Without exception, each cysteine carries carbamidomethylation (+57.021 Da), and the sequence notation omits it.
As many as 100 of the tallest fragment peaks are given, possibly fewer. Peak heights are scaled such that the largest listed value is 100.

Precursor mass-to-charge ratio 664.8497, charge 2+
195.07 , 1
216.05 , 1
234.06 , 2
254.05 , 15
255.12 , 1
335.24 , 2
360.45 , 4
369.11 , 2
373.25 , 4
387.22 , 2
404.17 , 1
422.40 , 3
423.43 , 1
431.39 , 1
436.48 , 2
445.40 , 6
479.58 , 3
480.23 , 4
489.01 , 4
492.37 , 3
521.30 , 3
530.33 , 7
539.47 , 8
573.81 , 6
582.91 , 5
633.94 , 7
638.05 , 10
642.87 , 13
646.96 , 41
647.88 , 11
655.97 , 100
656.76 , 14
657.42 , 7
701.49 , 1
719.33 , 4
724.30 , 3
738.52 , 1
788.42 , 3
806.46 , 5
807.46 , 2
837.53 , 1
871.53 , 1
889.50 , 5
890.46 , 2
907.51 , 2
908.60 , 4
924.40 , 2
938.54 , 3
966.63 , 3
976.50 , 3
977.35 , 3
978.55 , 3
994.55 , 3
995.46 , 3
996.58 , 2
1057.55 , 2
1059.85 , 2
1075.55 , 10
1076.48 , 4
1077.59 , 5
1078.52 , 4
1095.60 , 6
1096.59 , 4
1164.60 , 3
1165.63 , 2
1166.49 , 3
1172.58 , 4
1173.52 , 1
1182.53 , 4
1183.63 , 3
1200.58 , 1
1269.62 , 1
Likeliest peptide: RPHTLNSTSTSK, secure
Monoisotopic mass: 1327.6844 Da | Backbone bonds with an ion: 11 of 11 | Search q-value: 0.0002 | Measured neutral mass: 1327.685 Da | Order not fixed by the main ion series: none
Annotated peaks: 234.06 [y2] | 254.05 [b2] | 335.24 [y3] | 373.25 [b3-H2O] | 492.37 [b4] | 539.47 [b10-H2O^2] | 655.97 [precursor-H2O^2] | 719.33 [b6] | 724.30 [y7] | 788.42 [b7-H2O] | 806.46 [b7] | 807.46 [b7+i] | 889.50 [b8-H2O] | 907.51 [b8] | 938.54 [y9] | 976.50 [b9-H2O] | 994.55 [b9] | 1057.55 [y10-H2O] | 1075.55 [y10] | 1076.48 [y10+i] | 1077.59 [b10-H2O] | 1095.60 [b10] | 1096.59 [b10+i] | 1164.60 [b11-H2O] | 1172.58 [y11] | 1173.52 [y11+i] | 1182.53 [b11] | 1183.63 [b11+i]

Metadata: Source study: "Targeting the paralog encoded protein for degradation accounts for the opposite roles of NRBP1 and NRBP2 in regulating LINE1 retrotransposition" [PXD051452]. The sample under study is from Homo sapiens. The sample: strain: MCF-7; material: cells; extract: immunoprecipitate, in-gel trypsin digest. Proteins were proteolysed with trypsin. The fragment scans are low resolution (about ±0.5 m/z).